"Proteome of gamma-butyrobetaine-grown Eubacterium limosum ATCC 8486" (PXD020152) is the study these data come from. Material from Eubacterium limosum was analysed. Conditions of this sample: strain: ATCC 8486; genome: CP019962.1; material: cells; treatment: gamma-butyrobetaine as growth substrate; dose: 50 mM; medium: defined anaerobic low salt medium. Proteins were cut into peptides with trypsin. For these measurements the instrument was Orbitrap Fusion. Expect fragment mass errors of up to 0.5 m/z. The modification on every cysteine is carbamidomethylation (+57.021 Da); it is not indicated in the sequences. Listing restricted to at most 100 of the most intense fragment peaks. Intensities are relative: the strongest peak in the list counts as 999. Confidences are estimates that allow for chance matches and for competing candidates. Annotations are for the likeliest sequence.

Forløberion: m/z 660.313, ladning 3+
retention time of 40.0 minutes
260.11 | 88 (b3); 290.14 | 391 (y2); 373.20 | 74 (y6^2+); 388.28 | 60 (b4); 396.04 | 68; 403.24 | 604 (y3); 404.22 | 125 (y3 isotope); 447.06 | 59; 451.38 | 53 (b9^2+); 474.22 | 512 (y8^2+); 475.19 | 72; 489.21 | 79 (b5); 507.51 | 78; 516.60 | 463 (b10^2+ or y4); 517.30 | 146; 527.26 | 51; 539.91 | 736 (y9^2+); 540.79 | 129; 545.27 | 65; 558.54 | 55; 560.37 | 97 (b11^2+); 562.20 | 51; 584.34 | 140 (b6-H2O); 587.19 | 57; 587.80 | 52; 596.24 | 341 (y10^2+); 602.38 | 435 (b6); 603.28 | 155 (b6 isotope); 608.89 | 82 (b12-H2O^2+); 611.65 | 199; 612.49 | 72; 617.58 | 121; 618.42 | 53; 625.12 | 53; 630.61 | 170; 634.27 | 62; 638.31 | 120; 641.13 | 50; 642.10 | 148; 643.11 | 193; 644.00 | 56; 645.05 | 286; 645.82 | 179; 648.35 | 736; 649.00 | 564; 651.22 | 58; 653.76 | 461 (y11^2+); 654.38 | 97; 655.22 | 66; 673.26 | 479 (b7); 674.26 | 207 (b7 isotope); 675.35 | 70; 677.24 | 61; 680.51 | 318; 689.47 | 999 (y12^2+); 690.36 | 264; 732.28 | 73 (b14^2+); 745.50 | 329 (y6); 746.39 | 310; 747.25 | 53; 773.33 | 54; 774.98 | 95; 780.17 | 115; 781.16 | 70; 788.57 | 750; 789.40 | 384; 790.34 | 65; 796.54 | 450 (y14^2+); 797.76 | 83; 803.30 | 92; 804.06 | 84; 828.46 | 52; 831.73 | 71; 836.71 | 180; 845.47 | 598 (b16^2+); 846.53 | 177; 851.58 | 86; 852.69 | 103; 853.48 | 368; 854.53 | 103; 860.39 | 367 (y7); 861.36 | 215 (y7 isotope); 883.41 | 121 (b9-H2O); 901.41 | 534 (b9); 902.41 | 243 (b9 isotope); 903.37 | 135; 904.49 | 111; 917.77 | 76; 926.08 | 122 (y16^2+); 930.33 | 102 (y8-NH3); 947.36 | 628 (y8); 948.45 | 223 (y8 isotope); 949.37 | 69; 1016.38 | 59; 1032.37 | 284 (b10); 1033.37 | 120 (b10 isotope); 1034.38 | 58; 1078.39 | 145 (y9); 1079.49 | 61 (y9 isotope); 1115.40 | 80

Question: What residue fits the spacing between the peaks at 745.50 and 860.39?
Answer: They sit 114.89 apart, and that matches aspartate (D) (residue mass 115.03).

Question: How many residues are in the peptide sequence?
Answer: A total of 18 residues.

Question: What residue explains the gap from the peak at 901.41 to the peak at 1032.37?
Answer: The two peaks differ by 130.96; this matches methionine (M), residue mass 131.04.

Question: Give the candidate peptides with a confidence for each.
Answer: GAMQTLADIMSDDNLLDR
Estimated confidence: 99%

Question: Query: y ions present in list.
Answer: y2, y3, y6, y7, y8, y9, y10, y11, y12, y14 and y16.

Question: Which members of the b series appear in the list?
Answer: b3, b4, b5, b6, b7, b9, b10, b11, b14 and b16.

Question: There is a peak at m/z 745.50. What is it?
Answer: m/z 745.50 = y6; the last 6 residues (DNLLDR), charge 1+.

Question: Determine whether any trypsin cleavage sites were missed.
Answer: Missed sites: 0.